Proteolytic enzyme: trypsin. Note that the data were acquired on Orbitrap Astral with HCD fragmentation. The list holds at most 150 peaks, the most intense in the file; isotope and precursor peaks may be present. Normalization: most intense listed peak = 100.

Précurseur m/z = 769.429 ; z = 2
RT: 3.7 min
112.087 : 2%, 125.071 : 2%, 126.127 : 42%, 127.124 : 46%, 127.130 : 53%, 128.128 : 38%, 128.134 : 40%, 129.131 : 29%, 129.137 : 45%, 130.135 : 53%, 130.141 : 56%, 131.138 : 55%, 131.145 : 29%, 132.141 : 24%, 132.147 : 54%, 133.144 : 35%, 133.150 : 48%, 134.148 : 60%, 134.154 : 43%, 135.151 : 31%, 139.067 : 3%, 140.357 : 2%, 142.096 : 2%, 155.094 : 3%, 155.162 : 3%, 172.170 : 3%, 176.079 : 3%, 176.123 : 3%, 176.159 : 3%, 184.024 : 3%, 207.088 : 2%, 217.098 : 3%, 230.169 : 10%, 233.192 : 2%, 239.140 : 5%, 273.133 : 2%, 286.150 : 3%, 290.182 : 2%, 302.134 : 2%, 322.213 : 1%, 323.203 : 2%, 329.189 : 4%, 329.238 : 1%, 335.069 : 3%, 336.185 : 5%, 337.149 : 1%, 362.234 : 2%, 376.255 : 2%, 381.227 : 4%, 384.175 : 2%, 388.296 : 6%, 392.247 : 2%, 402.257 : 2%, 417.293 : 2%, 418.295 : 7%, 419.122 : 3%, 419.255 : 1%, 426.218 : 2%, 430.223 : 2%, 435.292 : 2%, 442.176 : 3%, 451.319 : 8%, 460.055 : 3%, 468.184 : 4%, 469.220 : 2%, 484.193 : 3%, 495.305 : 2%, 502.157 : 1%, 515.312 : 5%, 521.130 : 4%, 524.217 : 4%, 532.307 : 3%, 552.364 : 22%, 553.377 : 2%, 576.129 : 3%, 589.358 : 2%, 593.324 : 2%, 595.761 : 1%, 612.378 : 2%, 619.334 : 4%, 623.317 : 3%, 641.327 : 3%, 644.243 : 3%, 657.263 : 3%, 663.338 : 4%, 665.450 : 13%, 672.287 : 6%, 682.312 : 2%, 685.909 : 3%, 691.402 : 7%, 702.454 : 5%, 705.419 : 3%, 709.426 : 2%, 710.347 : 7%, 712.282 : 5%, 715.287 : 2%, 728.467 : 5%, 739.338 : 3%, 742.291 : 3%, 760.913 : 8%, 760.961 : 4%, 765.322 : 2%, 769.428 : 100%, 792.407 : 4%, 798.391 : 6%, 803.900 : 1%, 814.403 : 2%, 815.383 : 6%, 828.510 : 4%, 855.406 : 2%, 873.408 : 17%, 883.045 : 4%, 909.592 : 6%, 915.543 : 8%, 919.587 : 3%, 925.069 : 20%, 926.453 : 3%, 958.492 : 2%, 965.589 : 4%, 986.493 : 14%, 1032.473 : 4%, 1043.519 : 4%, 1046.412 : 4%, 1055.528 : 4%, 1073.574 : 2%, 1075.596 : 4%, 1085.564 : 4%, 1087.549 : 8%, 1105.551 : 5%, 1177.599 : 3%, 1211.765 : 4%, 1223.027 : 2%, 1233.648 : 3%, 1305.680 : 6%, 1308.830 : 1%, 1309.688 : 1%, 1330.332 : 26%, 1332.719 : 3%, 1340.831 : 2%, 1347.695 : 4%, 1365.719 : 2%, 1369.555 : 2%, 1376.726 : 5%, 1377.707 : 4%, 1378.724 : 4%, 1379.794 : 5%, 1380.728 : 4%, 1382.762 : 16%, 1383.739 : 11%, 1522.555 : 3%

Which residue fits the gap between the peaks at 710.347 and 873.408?
Taking the difference yields 163.061, in agreement with tyrosine (Y), residue mass 163.063.

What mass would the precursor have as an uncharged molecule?
1536.843 Da, which is the difference m/z − 1.00728 multiplied by 2.

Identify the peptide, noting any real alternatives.
(tmtpro)-GTC(cam)SYLTK(tmtpro)
Match probability: 99%

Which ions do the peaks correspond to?
ion	m/z
y1	451.32
y2	552.36
y3	665.45
y4	828.51
y5	915.54
b1	362.23
b3	623.32
b4	710.35
b5	873.41
b6	986.49
b7	1087.55
b5-H2O	855.41
a2	435.29
a6	958.49
precursor-NH3²⁺	760.91
precursor²⁺	769.43
int C(cam)SYL	524.22
reporter	126.13
reporter	127.12
reporter	127.13
reporter	128.13
reporter	128.13
reporter	129.13
reporter	129.14
reporter	130.14
reporter	130.14
reporter	131.14
reporter	131.15
reporter	132.14
reporter	132.15
reporter	133.14
reporter	133.15
reporter	134.15
reporter	134.15
reporter	135.15

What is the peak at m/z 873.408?
m/z 873.408 = b5; the first 5 residues (GTCSY), charge 1+.

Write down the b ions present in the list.
b1, b3, b4, b5, b6 and b7.

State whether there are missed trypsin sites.
No missed sites.